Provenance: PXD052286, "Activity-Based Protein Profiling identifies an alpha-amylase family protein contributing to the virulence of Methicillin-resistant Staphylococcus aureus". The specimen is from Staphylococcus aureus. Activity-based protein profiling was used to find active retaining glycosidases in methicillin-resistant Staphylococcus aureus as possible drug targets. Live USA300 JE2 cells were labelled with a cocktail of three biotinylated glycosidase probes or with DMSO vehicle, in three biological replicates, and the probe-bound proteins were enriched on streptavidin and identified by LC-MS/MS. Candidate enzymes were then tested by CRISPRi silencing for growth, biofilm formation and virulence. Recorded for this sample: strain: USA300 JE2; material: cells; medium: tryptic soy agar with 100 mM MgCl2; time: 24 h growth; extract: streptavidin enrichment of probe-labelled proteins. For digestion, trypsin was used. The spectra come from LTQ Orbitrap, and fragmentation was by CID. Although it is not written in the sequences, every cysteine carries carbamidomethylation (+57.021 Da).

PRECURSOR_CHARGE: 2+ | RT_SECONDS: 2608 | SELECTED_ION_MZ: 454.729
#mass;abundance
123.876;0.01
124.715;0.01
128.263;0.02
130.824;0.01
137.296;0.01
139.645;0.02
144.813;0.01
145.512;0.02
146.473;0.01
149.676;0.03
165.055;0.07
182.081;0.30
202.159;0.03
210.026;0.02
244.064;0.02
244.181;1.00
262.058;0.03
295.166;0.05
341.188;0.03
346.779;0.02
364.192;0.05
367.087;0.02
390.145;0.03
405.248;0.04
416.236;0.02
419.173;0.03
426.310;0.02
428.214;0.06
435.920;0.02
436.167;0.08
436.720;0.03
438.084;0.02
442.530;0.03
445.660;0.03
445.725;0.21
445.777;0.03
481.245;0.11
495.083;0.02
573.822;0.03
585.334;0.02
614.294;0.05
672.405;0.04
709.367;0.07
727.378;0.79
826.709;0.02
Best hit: EAVQWLY
P(correct): 0.80
Alternative assignments: other (prob. 0.20)
Neutral mass: 907.443 Da
Peak labels: 182.081: y1; 295.166: y2; 428.214: b4; 445.725: precursor-18^2; 481.245: y3; 614.294: b5; 709.367: b6-18; 727.378: b6